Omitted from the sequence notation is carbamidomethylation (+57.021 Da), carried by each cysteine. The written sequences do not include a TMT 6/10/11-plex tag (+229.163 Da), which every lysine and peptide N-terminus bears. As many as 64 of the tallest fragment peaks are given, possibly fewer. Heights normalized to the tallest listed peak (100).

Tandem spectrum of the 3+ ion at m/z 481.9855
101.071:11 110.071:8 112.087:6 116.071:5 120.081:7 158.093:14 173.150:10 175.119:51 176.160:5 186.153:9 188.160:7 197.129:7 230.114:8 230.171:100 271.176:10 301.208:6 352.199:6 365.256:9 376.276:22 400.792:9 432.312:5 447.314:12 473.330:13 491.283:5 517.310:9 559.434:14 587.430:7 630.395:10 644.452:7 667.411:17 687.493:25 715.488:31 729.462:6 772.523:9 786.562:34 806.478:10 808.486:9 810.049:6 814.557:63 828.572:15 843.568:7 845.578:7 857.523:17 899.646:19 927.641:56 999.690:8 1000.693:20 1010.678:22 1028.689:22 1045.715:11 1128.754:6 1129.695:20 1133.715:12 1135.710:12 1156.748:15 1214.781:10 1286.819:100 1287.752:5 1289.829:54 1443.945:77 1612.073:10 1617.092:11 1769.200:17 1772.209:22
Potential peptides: {"KGAVITQIR": "99%"}
Calculated mass: 1442.9339 Da
Share of listed intensity explained: 55%
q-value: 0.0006
Protein match: Vigilin (HDLBP, Q00341)
Observed mass: 1442.935 Da
Annotated peaks: immonium Q = 101.07; immonium R-NH3 = 112.09; y1-NH3 = 158.09; y1 = 175.12; cleaved tag = 230.17; y2-NH3 = 271.18; y4 = 517.31; a1 = 559.43; b1 = 587.43; y5 = 630.40; b2 = 644.45; a3 = 687.49; b3 = 715.49; y6 = 729.46; a4 = 786.56; b4 = 814.56; y8 = 857.52; a5 = 899.65; b5 = 927.64; a6 = 1000.69; b6-H2O = 1010.68; b6 = 1028.69; a7 = 1128.75; b7 = 1156.75; p = 1443.95

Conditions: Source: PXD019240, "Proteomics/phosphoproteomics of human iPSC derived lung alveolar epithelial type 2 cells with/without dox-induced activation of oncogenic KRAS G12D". Origin (species): Homo sapiens. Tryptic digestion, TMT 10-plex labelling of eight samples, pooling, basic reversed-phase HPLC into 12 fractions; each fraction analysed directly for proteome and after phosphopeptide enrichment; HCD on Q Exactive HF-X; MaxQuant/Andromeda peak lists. Sample details: strain: iPSC line with NKX2-1 GFP and SFTPC tdTomato reporters; material: iPSC-derived alveolar epithelial type 2 cells; genotype: doxycycline-inducible KRAS G12D in AAVS1; extract: whole proteome; tmt mix: doxycycline vs vehicle. Cleaved with trypsin. These spectra were measured on Q Exactive HF-X. Fragments with a clear isotope pattern were recalculated as singly charged ions.